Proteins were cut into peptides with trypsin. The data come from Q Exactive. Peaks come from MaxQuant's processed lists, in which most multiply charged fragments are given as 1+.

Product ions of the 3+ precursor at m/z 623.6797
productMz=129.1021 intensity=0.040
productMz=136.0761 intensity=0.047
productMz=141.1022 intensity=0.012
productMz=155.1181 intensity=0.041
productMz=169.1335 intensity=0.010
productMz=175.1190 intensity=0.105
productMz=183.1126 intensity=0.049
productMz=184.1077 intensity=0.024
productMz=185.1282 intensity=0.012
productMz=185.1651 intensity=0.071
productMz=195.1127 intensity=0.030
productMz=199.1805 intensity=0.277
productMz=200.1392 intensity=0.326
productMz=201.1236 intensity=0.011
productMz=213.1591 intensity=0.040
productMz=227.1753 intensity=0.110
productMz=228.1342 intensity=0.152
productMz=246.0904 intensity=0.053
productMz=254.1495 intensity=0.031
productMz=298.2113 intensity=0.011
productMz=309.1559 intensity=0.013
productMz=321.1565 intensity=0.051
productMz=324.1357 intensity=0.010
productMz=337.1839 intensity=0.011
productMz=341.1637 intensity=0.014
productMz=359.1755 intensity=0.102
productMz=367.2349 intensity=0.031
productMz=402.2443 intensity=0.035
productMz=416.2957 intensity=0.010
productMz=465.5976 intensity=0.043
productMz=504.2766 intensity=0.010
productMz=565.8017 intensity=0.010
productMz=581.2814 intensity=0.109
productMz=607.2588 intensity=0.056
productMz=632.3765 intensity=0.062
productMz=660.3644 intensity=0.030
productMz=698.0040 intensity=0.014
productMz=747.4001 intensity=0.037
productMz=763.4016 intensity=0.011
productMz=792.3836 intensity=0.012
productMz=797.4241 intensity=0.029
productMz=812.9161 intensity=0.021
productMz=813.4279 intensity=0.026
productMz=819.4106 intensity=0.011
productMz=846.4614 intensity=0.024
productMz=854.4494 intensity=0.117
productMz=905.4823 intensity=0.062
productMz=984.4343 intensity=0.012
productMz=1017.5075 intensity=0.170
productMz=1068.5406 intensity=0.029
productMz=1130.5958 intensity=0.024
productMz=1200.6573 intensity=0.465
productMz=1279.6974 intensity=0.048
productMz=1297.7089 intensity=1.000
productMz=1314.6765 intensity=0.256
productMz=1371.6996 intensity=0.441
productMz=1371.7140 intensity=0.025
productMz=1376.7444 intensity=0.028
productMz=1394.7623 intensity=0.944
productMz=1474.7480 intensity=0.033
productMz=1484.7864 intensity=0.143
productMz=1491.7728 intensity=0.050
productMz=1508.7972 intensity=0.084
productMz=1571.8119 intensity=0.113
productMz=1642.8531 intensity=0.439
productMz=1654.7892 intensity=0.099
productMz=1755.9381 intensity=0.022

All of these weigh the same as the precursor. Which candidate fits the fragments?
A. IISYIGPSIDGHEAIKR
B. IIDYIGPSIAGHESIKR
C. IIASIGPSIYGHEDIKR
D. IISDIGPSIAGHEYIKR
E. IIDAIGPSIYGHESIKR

Answer: C
Matches among the b and y ions: 6 for A, 6 for B, 16 for C, 5 for D and 6 for E.

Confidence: near certain
Peak assignments: 1371.6996 y12; 1642.8531 y15; 200.1392 y3-17^2+; 199.1805 a2; 1314.6765 y11; 1017.5075 y8; 1484.7864 y13; 854.4494 y7; 1571.8119 y14; 227.1753 b2; 175.1190 y1; 183.1126 internal SI-18; 136.0761 imm. Y; 367.2349 b4-18; 660.3644 y5; 797.4241 y6; 1130.5958 y9; 1755.9381 y16; 812.9161 y15-18^2+; 185.1282 internal IA; 298.2113 b3; 201.1236 internal SI; 416.2957 y3; 565.8017 y9^2+